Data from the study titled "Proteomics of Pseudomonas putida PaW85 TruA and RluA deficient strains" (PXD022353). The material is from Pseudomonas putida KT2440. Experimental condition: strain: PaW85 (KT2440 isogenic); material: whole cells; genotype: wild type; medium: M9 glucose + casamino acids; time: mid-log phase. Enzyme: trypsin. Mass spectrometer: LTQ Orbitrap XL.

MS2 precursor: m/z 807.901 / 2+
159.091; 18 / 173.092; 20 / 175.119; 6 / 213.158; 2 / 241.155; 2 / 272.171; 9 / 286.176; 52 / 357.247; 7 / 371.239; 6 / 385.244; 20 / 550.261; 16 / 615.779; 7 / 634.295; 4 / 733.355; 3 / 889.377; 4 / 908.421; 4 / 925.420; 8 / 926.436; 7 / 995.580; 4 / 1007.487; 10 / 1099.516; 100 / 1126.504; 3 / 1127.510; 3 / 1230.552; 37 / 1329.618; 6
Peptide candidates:
* TALVMPIC[+57.0215]NEDVPR (75%)
* TAIVMPIC[+57.0215]NEDVPR (25%)
Peaks accounted for, assuming the first: 1099.516 is y9 | 286.176 is b3 | 1230.552 is y10 | 385.244 is b4 | 173.092 is b2 | 550.261 is y9²⁺ | 272.171 is y2 | 615.779 is y10²⁺ | 357.247 is a4 | 1329.618 is y11 | 371.239 is y3 | 175.119 is y1 | 889.377 is y7 | 213.158 is int LV